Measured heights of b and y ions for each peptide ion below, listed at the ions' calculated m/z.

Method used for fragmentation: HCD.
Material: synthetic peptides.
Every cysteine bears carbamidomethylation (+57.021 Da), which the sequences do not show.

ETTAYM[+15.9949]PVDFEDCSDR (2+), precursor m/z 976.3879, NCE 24
picco 1239.4946 int. 1.00 = y10
picco 1386.5300 int. 0.24 = y11
picco 1043.3734 int. 0.17 = y8
picco 713.2811 int. 0.13 = b6
picco 693.7687 int. 0.12 = y11++
picco 1549.5934 int. 0.12 = y12
picco 928.3465 int. 0.09 = y7
picco 566.2457 int. 0.07 = b5
picco 403.1823 int. 0.06 = b4
picco 775.3004 int. 0.06 = y12++
picco 781.2781 int. 0.05 = y6
picco 861.3427 int. 0.05 = y14++
picco 537.2086 int. 0.04 = y4
picco 620.2510 int. 0.04 = y10++
picco 652.2355 int. 0.04 = y5
picco 332.1452 int. 0.03 = b3
picco 1142.4419 int. 0.03 = y9
picco 175.1190 int. 0.02 = y1
picco 810.8189 int. 0.02 = y13++
picco 909.4022 int. 0.02 = b8
picco 1620.6305 int. 0.02 = y13
picco 377.1779 int. 0.01 = y3

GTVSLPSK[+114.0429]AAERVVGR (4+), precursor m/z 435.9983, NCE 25
picco 428.5775 int. 1.00 = y11+++
picco 642.3625 int. 0.87 = y11++
picco 429.2512 int. 0.43 = y8++
picco 466.2722 int. 0.16 = y12+++
picco 528.3057 int. 0.11 = y14+++
picco 593.8362 int. 0.11 = y10++
picco 159.0764 int. 0.10 = b2
picco 393.7327 int. 0.09 = y7++
picco 742.4206 int. 0.09 = y13++
picco 698.9046 int. 0.08 = y12++
picco 495.2828 int. 0.06 = y13+++
picco 550.3202 int. 0.05 = y9++
picco 396.2266 int. 0.03 = y10+++
picco 367.2159 int. 0.02 = y9+++
picco 345.1768 int. 0.01 = b4
picco 358.2141 int. 0.01 = y6++
picco 522.9581 int. 0.01 = b15+++

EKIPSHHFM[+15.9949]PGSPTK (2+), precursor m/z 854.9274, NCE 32
picco 371.2289 int. 1.00 = b3
picco 669.8166 int. 0.94 = y12++
picco 345.2133 int. 0.70 = y3
picco 586.3195 int. 0.68 = y6
picco 1338.6260 int. 0.46 = y12
picco 258.1448 int. 0.38 = b2
picco 726.3586 int. 0.25 = y13++
picco 1017.4822 int. 0.22 = y9
picco 880.4233 int. 0.16 = y8
picco 147.1128 int. 0.15 = y1
picco 1123.5353 int. 0.13 = b9
picco 432.2453 int. 0.11 = y4
picco 733.3549 int. 0.11 = y7
picco 248.1605 int. 0.10 = y2
picco 577.7742 int. 0.09 = y10++
picco 692.3726 int. 0.09 = b6
picco 790.4061 int. 0.09 = y14++
picco 829.4315 int. 0.08 = b7
picco 509.2448 int. 0.05 = y9++
picco 1241.5731 int. 0.05 = y11
picco 621.2902 int. 0.04 = y11++
picco 781.8746 int. 0.04 = b14++
picco 1364.6416 int. 0.04 = b12

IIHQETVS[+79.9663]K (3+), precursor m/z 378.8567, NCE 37
picco 364.2343 int. 1.00 = b3
picco 147.1128 int. 0.43 = y1
picco 246.6501 int. 0.14 = b4++
picco 514.2272 int. 0.14 = y4
picco 621.3355 int. 0.12 = b5

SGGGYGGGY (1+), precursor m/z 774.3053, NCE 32
picco 259.1037 int. 1.00 = b4
picco 239.1026 int. 0.61 = y2
picco 182.0812 int. 0.51 = y1
picco 353.1456 int. 0.46 = y4
picco 516.2089 int. 0.29 = y5
picco 296.1241 int. 0.27 = y3
picco 422.1670 int. 0.23 = b5
picco 202.0822 int. 0.18 = b3
picco 479.1885 int. 0.11 = b6
picco 145.0608 int. 0.10 = b2
picco 536.2100 int. 0.10 = b7
picco 593.2314 int. 0.08 = b8
picco 573.2303 int. 0.07 = y6
picco 630.2518 int. 0.04 = y7
picco 687.2733 int. 0.04 = y8